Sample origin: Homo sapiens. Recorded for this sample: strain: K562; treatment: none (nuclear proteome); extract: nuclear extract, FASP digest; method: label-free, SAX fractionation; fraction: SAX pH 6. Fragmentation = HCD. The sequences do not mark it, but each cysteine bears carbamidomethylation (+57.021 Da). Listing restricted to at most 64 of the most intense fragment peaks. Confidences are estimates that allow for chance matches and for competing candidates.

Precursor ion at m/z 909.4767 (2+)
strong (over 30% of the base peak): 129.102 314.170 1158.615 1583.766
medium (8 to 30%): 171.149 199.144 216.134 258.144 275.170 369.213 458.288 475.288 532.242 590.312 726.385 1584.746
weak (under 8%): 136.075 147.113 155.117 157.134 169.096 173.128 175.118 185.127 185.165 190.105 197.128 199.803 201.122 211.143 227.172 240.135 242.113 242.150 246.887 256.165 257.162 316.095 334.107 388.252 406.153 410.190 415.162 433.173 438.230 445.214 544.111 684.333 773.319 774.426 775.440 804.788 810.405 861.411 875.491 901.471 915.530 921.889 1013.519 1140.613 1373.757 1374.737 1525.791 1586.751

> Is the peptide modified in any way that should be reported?
No, none.

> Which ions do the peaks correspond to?
147.113: y1 +K; 275.170: y2 +Q; 388.252: y3 +L; 475.288: y4 +S; 590.312: y5 +D; 774.426: y7 +AL; 875.491: y8 +T; 1158.615: y10 +PW; 1373.757: y12 +SK; 810.405: y14++ +DM; 199.144: b2 +VV; 314.170: b3 +D; 445.214: b4 +M; 532.242: b5 +S; 129.102: y1-H2O; 257.162: y2-H2O; 258.144: y2-NH3; 1140.613: y10-H2O; 1525.791: b14-H2O; 171.149: a2; 157.134: int AL-CO; 173.128: int SL-CO; 185.127: int AL; 201.122: int SL; 216.134: int SK; 242.150: int LQ; 316.095: int DMS-H2O; 334.107: int DMS; 433.173: int VDMS; 684.333: int PWTALD

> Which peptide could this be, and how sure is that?
VVDMSKPWTALDSLQK - confident

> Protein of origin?
Cytoplasmic dynein 1 light intermediate chain 1 (DYNC1LI1, Q9Y6G9), residues 149 to 164.

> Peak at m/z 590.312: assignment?
For m/z 590.312, the assignment is y5: the last 5 residues (DSLQK), charge 1+.

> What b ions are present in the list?
b2, b3, b4 and b5.

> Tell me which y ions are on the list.
y1, y2, y3, y4, y5, y7, y8, y10, y12 and y14.